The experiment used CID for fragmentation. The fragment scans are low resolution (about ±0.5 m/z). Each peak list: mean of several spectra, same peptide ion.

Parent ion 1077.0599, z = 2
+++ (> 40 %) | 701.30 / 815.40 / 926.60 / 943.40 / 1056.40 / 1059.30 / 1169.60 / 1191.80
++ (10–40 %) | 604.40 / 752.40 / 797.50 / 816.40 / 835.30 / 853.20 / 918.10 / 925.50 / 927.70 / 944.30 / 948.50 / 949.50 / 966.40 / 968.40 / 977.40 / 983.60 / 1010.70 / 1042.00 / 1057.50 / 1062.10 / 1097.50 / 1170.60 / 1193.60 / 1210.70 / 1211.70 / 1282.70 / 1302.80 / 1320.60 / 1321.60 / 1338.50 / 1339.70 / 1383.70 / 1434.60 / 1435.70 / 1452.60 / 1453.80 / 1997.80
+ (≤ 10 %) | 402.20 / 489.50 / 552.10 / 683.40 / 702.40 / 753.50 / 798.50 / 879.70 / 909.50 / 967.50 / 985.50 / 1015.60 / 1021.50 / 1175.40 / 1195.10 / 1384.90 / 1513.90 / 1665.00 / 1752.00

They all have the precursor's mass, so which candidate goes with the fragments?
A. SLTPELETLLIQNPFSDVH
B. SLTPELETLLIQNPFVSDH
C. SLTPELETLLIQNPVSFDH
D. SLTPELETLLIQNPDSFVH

D

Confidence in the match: high, 99%
Peak annotations:
  402.20 y3
  604.40 y5
  683.40 y12-H2O^2+ or y6-H2O
  701.30 y6
  702.40 y6 iso1
  752.40 b7-H2O
  753.50 b7-H2O iso1
  815.40 y7
  816.40 y7 iso1
  926.60 y16^2+
  943.40 y8
  944.30 y8 iso1
  966.40 b9-H2O
  967.50 b9-H2O iso1
  1056.40 y9
  1057.50 y9 iso1
  1097.50 b10
  1169.60 y10
  1170.60 y10 iso1
  1210.70 b11
  1211.70 b11 iso1
  1282.70 y11
  1383.70 y12
  1435.70 b13-NH3
  1665.00 b15
  1752.00 b16